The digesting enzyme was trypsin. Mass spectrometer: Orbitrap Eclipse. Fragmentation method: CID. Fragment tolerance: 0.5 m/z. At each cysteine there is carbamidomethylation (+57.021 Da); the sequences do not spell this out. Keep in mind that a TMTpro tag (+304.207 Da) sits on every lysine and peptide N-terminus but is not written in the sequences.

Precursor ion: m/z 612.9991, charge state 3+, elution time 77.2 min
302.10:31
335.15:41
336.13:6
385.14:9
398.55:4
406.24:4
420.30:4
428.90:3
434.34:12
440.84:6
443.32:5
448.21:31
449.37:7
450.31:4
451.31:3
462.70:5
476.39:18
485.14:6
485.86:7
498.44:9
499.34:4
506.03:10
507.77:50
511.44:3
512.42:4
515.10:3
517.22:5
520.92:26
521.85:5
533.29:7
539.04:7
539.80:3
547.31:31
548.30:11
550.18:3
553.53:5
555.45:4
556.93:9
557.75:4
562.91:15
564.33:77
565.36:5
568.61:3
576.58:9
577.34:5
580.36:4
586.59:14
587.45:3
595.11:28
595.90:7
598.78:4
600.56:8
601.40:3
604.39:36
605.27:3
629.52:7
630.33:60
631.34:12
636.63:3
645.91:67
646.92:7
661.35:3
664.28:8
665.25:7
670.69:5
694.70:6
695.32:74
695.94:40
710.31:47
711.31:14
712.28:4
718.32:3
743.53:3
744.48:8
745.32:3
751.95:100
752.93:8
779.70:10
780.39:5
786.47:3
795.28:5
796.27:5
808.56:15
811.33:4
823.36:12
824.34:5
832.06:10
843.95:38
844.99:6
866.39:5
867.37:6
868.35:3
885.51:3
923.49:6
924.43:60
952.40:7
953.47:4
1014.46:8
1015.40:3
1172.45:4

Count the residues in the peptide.
13 amino acid residues.

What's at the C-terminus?
Residue: arginine (R).

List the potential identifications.
DPLPSAELYVLCR [firm, 99%]

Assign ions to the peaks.
335.15 = y2, 420.30 = b1, 434.34 = b6-18^2, 448.21 = y3, 449.37 = y3 M+1, 507.77 = b7^2, 517.22 = b2, 547.31 = y4, 548.30 = y4 M+1, 564.33 = b8^2, 604.39 = y10^2, 630.33 = b3, 631.34 = b3 M+1, 645.91 = b9^2, 695.32 = b10^2, 710.31 = y5, 711.31 = y5 M+1, 751.95 = b11^2, 823.36 = y6, 824.34 = y6 M+1, 832.06 = b12^2, 885.51 = b6, 952.40 = y7, 953.47 = y7 M+1, 1014.46 = b7, 1015.40 = b7 M+1

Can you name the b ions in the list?
b1, b2, b3, b6, b7, b8, b9, b10, b11 and b12.

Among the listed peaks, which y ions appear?
y2, y3, y4, y5, y6, y7 and y10.

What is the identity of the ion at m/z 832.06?
m/z 832.06 is b12^2: the first 12 residues (DPLPSAELYVLC), charge 2+.

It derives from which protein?
Probable bifunctional dTTP/UTP pyrophosphatase/methyltransferase protein (ASMTL, O95671), residues 513 to 525.